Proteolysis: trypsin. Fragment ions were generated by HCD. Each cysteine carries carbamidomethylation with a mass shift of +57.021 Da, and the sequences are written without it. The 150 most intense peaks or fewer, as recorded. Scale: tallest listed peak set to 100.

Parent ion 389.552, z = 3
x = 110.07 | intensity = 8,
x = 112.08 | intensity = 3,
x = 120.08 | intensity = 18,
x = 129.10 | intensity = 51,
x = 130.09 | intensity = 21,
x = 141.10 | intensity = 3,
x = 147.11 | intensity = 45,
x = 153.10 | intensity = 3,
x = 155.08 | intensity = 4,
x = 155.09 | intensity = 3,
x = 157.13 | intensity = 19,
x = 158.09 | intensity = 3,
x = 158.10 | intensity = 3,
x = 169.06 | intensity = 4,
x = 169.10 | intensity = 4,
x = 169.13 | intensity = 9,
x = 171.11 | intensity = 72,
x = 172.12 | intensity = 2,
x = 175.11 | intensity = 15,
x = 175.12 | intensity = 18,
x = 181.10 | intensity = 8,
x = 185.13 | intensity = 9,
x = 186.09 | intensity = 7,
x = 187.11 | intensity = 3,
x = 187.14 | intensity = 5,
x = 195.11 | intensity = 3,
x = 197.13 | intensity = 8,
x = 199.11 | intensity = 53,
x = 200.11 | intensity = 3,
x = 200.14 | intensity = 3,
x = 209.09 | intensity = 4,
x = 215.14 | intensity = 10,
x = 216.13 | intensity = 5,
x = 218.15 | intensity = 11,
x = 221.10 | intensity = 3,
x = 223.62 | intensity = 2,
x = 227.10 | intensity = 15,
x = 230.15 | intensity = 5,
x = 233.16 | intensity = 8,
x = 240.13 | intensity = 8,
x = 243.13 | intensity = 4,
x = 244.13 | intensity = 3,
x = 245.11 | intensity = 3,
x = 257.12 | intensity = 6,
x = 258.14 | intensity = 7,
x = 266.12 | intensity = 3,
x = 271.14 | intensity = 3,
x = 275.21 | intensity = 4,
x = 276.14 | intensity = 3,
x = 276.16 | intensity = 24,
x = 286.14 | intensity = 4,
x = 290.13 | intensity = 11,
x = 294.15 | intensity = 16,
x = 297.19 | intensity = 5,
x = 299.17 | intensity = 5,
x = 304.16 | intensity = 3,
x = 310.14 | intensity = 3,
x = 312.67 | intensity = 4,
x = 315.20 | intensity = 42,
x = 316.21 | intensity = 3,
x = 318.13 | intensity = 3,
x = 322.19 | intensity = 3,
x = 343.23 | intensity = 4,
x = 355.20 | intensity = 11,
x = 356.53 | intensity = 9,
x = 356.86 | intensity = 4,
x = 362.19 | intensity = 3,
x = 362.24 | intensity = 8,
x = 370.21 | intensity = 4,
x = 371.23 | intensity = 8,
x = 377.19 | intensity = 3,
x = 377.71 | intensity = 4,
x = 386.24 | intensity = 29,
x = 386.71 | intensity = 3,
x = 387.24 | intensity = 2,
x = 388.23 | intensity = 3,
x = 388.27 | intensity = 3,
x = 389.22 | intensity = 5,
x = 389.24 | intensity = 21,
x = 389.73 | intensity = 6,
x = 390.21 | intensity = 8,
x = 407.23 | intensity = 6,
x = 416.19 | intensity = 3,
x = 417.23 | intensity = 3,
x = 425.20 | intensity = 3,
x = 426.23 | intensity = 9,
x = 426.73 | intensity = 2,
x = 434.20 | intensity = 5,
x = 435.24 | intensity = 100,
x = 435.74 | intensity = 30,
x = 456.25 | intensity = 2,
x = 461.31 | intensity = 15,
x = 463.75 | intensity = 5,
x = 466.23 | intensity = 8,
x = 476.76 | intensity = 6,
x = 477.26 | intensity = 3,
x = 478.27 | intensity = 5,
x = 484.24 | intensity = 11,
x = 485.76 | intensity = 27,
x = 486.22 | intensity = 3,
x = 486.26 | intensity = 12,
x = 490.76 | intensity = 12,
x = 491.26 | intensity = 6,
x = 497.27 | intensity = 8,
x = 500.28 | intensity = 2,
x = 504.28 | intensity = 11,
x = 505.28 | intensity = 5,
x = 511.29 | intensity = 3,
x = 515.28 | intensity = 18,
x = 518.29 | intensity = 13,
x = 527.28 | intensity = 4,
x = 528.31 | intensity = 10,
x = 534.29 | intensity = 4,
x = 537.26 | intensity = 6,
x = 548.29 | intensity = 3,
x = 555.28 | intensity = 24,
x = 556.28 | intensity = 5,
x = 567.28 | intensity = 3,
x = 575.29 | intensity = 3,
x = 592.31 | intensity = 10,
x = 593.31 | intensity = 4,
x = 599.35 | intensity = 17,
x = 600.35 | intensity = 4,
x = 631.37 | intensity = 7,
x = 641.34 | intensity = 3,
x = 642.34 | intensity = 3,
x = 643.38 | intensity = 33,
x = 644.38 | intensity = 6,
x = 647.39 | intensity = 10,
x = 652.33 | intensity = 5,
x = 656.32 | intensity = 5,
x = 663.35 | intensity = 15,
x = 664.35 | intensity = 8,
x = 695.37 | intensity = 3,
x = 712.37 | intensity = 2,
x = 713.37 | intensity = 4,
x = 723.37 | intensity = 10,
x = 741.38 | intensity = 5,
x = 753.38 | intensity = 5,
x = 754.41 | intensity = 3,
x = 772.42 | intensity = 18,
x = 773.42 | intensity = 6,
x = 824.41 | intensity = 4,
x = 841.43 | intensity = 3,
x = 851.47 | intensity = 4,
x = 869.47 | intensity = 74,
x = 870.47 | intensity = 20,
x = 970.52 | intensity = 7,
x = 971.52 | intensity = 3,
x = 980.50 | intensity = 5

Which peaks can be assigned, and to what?
* 147.11 = y1
* 218.15 = y2
* 315.20 = y3
* 158.10 = y3²⁺
* 386.24 = y4
* 515.28 = y5
* 258.14 = y5²⁺
* 643.38 = y6
* 322.19 = y6²⁺
* 772.42 = y7
* 386.71 = y7²⁺
* 869.47 = y8
* 435.24 = y8²⁺
* 970.52 = y9
* 485.76 = y9²⁺
* 534.29 = y10²⁺
* 356.53 = y10³⁺
* 197.13 = b2
* 129.10 = y1-H2O
* 130.09 = y1-NH3
* 200.14 = y2-H2O
* 297.19 = y3-H2O
* 497.27 = y5-H2O
* 754.41 = y7-H2O
* 377.71 = y7-H2O²⁺
* 851.47 = y8-H2O
* 426.23 = y8-H2O²⁺
* 476.76 = y9-H2O²⁺
* 169.13 = a2
* 240.13 = int(APA)
* 355.20 = int(PEK)
* 425.20 = int(PTPE)
* 456.25 = int(TPEK)
* 484.24 = int(PEKE)
* 555.28 = int(PEKEA)
* 652.33 = int(PEKEAP)
* 316.21 = y3+i
* 356.86 = y10³⁺+i
* 387.24 = y4+i
* 435.74 = y8²⁺+i
* 477.26 = y9-H2O²⁺+i
* 486.26 = y9²⁺+i
* 556.28 = int(PEKEA)+i
* 644.38 = y6+i
* 773.42 = y7+i
* 870.47 = y8+i
* 971.52 = y9+i

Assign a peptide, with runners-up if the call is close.
VPTPEKEAPAK - almost certain, 99%